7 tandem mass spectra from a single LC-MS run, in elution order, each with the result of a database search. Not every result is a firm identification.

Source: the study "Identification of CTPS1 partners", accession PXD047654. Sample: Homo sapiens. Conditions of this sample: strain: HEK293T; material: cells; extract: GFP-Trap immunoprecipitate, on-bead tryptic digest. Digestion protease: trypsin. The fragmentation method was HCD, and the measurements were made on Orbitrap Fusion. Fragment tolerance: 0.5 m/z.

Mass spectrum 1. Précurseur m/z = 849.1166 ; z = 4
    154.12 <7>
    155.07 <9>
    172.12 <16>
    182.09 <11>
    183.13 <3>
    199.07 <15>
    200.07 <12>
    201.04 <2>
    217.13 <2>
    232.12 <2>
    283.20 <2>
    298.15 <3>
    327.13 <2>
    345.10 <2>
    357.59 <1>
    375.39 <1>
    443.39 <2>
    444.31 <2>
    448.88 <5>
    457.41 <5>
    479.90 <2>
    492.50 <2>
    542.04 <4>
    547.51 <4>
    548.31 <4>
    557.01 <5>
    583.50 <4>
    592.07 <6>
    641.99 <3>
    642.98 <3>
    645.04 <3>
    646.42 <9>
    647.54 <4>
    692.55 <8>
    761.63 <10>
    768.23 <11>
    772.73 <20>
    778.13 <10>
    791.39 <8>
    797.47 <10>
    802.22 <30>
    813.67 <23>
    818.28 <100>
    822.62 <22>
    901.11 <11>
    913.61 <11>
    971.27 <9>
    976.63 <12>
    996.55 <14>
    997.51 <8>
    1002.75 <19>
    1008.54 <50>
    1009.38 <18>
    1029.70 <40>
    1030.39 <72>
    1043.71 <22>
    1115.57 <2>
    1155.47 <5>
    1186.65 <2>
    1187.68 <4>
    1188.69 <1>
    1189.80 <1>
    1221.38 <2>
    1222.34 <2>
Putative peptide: no peptide assigned

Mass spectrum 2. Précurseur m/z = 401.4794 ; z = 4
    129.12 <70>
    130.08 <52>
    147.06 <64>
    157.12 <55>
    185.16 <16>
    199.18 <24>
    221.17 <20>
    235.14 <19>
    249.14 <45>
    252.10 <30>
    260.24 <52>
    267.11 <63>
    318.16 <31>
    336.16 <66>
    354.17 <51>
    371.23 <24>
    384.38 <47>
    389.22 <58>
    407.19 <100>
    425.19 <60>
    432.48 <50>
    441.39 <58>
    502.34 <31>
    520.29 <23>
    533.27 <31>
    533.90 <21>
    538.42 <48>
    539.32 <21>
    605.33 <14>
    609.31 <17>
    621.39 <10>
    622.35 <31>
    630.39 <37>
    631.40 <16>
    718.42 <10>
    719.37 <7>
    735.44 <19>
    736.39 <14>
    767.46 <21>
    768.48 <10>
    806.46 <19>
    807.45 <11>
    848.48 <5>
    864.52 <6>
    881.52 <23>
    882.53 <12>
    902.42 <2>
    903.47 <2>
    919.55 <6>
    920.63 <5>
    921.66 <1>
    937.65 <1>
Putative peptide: EHSALAINHKLEIK 99%
Modified residues: none
Elemental formula: C71H119N21O21
Species: Homo sapiens
Peptide ends: one end was not made by the enzyme
Marked peaks: 147.06 = y1, 260.24 = y2, 389.22 = y3, 502.34 = y4, 630.39 = y5, 767.46 = y6, 384.38 = y6²⁺, 881.52 = y7, 441.39 = y7²⁺, 533.27 = y9²⁺, 267.11 = b2, 354.17 = b3, 425.19 = b4, 538.42 = b5, 609.31 = b6, 129.12 = y1-H2O, 371.23 = y3-H2O, 864.52 = y7-NH3, 249.14 = b2-H2O, 336.16 = b3-H2O, 407.19 = b4-H2O, 520.29 = b5-H2O, 539.32 = b5 isotope, 631.40 = y5 isotope, 768.48 = y6 isotope, 882.53 = y7 isotope

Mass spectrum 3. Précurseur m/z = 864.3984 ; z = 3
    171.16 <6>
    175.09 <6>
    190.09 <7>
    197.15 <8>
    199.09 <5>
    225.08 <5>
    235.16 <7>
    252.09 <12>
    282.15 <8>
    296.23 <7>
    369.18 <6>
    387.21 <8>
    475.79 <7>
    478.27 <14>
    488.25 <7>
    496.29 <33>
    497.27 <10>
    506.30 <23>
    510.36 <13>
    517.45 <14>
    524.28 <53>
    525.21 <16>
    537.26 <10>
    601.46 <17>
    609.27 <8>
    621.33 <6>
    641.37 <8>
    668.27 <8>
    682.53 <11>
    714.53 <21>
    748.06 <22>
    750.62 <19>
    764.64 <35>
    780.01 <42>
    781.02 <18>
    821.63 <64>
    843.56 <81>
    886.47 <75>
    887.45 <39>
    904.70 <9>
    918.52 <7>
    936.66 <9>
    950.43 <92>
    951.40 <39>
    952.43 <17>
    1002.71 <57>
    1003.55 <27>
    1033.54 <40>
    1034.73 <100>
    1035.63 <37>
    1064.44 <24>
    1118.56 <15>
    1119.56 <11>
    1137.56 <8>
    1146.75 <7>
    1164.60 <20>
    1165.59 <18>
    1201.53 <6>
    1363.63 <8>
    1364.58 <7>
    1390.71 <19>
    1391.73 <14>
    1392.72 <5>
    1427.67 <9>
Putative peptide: PTTSHPVVVDMPEHNPGQMGGTM(ox)R 70% or PTTSHPVVVDMPEHNPGQM(ox)GGTMR 30%
Localization is not certain.
Species: Homo sapiens
Marked peaks for the first candidate: 175.09 = y1, 537.26 = y5, 668.27 = y6, 950.43 = y9, 475.79 = y9²⁺, 1064.44 = y10, 1201.53 = y11, 601.46 = y11²⁺, 1427.67 = y13, 714.53 = y13²⁺, 780.01 = y14²⁺, 936.66 = y17²⁺, 1034.73 = y19²⁺, 1146.75 = y21²⁺, 199.09 = b2, 387.21 = b4, 524.28 = b5, 621.33 = b6, 918.52 = b9, 1033.54 = b10, 517.45 = b10²⁺, 1164.60 = b11, 1390.71 = b13, 764.64 = b14²⁺, 821.63 = b15²⁺, 1137.56 = y21-H2O²⁺, 282.15 = b3-H2O, 369.18 = b4-H2O, 506.30 = b5-H2O, 171.16 = a2, 496.29 = a5, 525.21 = b5 isotope, 951.40 = y9 isotope, 1165.59 = b11 isotope, 1391.73 = b13 isotope

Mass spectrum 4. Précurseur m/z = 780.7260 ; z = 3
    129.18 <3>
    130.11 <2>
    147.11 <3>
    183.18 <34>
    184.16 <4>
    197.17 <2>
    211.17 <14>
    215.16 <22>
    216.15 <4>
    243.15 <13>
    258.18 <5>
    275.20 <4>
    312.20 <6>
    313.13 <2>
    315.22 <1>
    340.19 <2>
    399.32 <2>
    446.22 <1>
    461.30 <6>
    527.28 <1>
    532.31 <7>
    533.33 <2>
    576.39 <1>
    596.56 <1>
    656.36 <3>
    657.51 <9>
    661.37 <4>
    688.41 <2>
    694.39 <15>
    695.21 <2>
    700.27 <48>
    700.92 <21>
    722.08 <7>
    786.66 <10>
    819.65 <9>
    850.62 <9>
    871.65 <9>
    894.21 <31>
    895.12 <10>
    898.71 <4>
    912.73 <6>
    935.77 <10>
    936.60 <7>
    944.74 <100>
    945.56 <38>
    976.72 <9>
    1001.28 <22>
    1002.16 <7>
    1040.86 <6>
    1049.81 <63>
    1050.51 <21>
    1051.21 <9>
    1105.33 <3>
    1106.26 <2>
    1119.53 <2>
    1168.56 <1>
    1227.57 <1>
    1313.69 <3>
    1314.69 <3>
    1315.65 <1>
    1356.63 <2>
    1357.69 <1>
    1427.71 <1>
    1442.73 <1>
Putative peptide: LEPITSQEEPVRYHEAWQK 99%
Modified residues: none
Elemental formula: C105H158N28O33
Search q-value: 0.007
Species: Homo sapiens
Peptide ends: one end was not made by the enzyme
Marked peaks: 147.11 = y1, 275.20 = y2, 461.30 = y3, 532.31 = y4, 661.37 = y5, 1313.69 = y10, 657.51 = y10²⁺, 1442.73 = y11, 722.08 = y11²⁺, 786.66 = y12²⁺, 850.62 = y13²⁺, 894.21 = y14²⁺, 944.74 = y15²⁺, 1001.28 = y16²⁺, 1049.81 = y17²⁺, 700.27 = y17³⁺, 243.15 = b2, 340.19 = b3, 129.18 = y1-H2O, 258.18 = y2-NH3, 215.16 = a2, 312.20 = a3, 694.39 = y17-H2O³⁺ or y17-NH3³⁺, 935.77 = y15-H2O²⁺ or y15-NH3²⁺, 533.33 = y4 isotope, 1314.69 = y10 isotope

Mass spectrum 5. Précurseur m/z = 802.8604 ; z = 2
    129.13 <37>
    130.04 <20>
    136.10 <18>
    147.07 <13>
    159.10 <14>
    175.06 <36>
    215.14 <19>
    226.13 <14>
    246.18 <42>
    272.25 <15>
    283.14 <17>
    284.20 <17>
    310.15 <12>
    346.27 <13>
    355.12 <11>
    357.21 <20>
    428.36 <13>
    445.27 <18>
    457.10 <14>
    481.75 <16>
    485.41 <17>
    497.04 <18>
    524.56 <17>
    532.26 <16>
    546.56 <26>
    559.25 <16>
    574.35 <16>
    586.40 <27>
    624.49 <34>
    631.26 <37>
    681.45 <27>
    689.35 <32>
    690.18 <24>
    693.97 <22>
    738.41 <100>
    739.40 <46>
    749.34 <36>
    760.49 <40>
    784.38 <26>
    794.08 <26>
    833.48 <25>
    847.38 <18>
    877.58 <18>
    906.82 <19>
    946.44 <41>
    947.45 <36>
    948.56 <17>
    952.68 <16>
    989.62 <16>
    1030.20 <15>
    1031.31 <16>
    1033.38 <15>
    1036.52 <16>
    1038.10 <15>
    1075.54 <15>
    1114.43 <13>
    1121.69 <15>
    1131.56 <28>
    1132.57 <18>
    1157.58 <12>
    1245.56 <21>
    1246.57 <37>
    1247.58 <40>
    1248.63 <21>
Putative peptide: MNIN(deam)GQWEGEVNGR 70% or MNINGQ(deam)WEGEVNGR 25%
Localization is not certain.
Species: Homo sapiens
Marked peaks for the first candidate: 175.06 = y1, 346.27 = y3, 445.27 = y4, 574.35 = y5, 631.26 = y6, 760.49 = y7, 946.44 = y8, 1131.56 = y10, 1246.57 = y11, 246.18 = b2, 1031.31 = b9, 215.14 = y2-NH3, 1114.43 = y10-NH3, 457.10 = b4-NH3, 794.08 = precursor-H2O²⁺, 159.10 = imm W, 1132.57 = y10 isotope

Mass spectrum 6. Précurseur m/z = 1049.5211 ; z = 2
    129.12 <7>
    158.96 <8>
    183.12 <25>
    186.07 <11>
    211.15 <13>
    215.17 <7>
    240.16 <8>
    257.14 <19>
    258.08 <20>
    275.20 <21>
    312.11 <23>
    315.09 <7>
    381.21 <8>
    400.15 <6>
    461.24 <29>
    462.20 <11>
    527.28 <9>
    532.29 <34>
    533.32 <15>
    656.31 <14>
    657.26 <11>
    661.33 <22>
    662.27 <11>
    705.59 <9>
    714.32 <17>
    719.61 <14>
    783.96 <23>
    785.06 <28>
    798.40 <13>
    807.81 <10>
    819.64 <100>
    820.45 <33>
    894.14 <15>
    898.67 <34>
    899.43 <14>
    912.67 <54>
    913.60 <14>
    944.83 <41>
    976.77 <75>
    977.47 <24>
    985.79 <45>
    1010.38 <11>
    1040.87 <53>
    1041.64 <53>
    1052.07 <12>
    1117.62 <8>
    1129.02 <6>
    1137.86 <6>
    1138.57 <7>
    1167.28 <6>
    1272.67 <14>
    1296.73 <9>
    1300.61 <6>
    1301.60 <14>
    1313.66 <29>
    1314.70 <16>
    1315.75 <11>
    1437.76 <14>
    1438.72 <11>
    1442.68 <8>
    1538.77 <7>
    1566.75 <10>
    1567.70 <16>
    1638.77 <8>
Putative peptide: PITSQEEPVRYHEAWQK 99%
Modified residues: none
Elemental formula: C94H140N26O29
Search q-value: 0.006
Species: Homo sapiens
Peptide ends: one end was not made by the enzyme
Marked peaks: 275.20 = y2, 461.24 = y3, 532.29 = y4, 661.33 = y5, 798.40 = y6, 1117.62 = y8, 1313.66 = y10, 1442.68 = y11, 894.14 = y14²⁺, 944.83 = y15²⁺, 211.15 = b2, 312.11 = b3, 527.28 = b5, 656.31 = b6, 1300.61 = b11, 1437.76 = b12, 719.61 = b12²⁺, 1566.75 = b13, 783.96 = b13²⁺, 819.64 = b14²⁺, 912.67 = b15²⁺, 976.77 = b16²⁺, 129.12 = y1-H2O, 257.14 = y2-H2O, 1296.73 = y10-NH3, 381.21 = b4-H2O, 183.12 = a2, 1272.67 = a11, 1538.77 = a13, 1040.87 = precursor-H2O²⁺, 158.96 = imm W, 462.20 = y3 isotope, 533.32 = y4 isotope, 662.27 = y5 isotope, 1314.70 = y10 isotope, 1438.72 = b12 isotope

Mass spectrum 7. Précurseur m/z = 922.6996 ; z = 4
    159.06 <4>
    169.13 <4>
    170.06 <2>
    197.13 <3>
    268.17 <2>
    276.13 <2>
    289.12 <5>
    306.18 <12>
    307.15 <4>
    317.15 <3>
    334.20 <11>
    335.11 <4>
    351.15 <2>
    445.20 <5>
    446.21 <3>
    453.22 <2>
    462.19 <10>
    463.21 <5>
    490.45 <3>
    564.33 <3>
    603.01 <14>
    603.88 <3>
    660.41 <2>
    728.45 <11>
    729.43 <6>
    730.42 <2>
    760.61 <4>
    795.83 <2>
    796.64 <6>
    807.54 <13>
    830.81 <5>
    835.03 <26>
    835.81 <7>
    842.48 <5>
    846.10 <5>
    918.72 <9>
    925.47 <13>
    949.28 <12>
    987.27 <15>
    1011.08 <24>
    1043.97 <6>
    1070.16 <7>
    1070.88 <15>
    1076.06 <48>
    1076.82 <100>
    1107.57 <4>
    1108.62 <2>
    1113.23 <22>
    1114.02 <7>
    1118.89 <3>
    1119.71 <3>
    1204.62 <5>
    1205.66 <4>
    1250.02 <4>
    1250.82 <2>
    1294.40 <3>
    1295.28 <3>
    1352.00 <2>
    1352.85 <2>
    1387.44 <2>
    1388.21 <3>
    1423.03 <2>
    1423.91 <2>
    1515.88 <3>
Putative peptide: WFQPVANAADAEAVRGAQDVAGGSN(deam)PGAHNPSANLAR 55% or WFQPVANAADAEAVRGAQDVAGGSNPGAHNPSANLAR isolated at M+1 10% or WFQPVANAADAEAVRGAQ(deam)DVAGGSNPGAHNPSANLAR 10% or WFQ(deam)PVANAADAEAVRGAQDVAGGSNPGAHNPSANLAR 10%
Species: Homo sapiens
Marked peaks for the first candidate: 728.45 = y7, 842.48 = y8, 490.45 = y9²⁺, 1107.57 = y11, 1204.62 = y12, 846.10 = y18²⁺, 925.47 = y29³⁺, 949.28 = y30³⁺, 987.27 = y31³⁺, 1515.88 = y32²⁺, 1011.08 = y32³⁺, 334.20 = b2, 462.19 = b3, 729.43 = b6, 1113.23 = b22²⁺, 445.20 = b3-NH3, 306.18 = a2, 603.01 = y12²⁺ or y19³⁺, 730.42 = b6 isotope, 1108.62 = y11 isotope, 1205.66 = y12 isotope